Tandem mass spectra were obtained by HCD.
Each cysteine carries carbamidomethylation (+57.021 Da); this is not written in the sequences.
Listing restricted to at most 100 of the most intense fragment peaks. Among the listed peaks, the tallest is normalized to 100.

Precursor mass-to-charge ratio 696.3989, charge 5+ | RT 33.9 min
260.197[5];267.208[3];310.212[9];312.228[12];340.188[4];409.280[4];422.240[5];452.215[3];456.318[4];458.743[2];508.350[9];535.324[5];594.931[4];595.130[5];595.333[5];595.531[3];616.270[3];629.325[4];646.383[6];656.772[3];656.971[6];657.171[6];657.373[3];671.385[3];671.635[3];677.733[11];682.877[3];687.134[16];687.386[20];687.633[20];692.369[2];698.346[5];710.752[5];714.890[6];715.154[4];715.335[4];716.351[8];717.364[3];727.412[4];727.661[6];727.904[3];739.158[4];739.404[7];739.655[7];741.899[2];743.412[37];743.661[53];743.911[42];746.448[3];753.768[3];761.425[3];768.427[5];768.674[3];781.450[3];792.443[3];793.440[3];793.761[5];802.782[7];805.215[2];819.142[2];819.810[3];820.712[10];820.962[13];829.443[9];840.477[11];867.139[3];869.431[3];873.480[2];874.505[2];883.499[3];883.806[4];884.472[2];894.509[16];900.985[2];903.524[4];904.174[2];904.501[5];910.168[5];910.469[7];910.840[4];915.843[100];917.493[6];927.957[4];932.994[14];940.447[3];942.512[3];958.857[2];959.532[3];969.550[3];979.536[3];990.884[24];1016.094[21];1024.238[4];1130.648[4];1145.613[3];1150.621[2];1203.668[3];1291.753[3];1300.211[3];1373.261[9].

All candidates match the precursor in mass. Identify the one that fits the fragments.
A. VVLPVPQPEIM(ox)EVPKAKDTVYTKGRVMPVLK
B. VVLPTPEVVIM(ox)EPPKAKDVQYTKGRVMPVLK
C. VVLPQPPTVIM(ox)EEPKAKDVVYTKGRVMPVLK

Answer: A, VVLPVPQPEIM(ox)EVPKAKDTVYTKGRVMPVLK. Matching the b and y ions to the spectrum gives 20 for A, 6 for B and 7 for C.

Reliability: 99%
Explained peaks:
915.843 → y24(3+)
990.884 → y26(3+)
1016.094 → y18(2+)
894.509 → y16-H2O(2+)
312.228 → b3
840.477 → y22(3+)
677.733 → y18(3+)
310.212 → VLP internal
508.350 → b5
1373.261 → y24(2+)
802.782 → y21(3+)
657.171 → y29(5+) 13C2
656.971 → y29(5+) 13C
646.383 → y11(2+)
260.197 → y2
710.752 → y19(3+)
422.240 → PVPQ internal
409.280 → b4
715.335 → PEIM(ox)EV internal
903.524 → y16(2+)
340.188 → PEI internal
456.318 → y4
657.373 → y29(5+) 13C3
746.448 → y13(2+)
883.499 → y23(3+)
656.772 → y29(5+)
616.270 → PEIM(ox)E internal
753.768 → y20(3+)
452.215 → PQPE internal
1291.753 → y11
1203.668 → y21(2+)